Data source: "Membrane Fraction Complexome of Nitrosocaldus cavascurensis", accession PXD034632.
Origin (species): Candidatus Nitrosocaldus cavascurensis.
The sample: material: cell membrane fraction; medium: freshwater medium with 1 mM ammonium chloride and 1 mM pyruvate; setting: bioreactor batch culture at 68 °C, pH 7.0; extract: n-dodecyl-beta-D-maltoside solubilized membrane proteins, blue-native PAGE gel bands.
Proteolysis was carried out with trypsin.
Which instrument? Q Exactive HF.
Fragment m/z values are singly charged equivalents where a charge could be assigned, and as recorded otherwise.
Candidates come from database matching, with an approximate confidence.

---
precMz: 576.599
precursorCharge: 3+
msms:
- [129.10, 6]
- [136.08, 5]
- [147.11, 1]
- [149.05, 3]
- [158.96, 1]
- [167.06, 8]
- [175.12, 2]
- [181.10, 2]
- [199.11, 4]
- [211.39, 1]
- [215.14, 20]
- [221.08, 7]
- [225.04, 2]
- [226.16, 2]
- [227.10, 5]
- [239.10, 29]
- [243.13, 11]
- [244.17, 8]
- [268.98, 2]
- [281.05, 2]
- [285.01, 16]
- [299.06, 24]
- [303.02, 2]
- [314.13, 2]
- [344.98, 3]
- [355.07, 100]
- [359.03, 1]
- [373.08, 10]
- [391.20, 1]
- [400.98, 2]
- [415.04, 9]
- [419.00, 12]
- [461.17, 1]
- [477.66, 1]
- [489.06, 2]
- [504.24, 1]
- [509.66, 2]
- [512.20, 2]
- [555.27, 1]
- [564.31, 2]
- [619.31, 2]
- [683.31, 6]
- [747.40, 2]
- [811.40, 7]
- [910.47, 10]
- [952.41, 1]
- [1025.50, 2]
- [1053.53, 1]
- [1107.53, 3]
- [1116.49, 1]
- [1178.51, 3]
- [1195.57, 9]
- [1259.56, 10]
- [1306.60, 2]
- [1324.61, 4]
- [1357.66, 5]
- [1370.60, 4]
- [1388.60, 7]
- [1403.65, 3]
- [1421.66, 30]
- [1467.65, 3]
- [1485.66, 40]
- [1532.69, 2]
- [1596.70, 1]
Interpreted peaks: 129.10 -> y1-H2O, 136.08 -> imm Y, 147.11 -> y1, 215.14 -> a2, 226.16 -> y2-H2O, 243.13 -> b2, 244.17 -> y2, 314.13 -> int(PES), 391.20 -> y3, 461.17 -> int(PESM(ox)), 555.27 -> precursor-CH4SO³⁺, 619.31 -> y5-CH4SO, 683.31 -> y5, 747.40 -> y6-CH4SO, 811.40 -> y6, 910.47 -> y7, 1025.50 -> y8, 1195.57 -> y10-CH4SO, 1259.56 -> y10, 1324.61 -> y11-CH4SO, 1370.60 -> y11-H2O, 1388.60 -> y11, 1421.66 -> y12-CH4SO, 1467.65 -> y12-H2O, 1485.66 -> y12, 1596.70 -> y13-H2O
Sequence: IEPESM(ox)DVKEYM(ox)PK (very high)
Elemental formula: C74H118N16O27S2
Monoisotopic mass: 1726.7794 Da
Explained intensity: 41%
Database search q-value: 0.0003
From protein: Putative Copper resistance D domain protein (NCAV_1576, A0A2K5ASY5)
Species: Candidatus Nitrosocaldus
Observed mass: 1726.775 Da
Residues whose order the peaks leave open: I1-E2, S5-M6, E10-Y11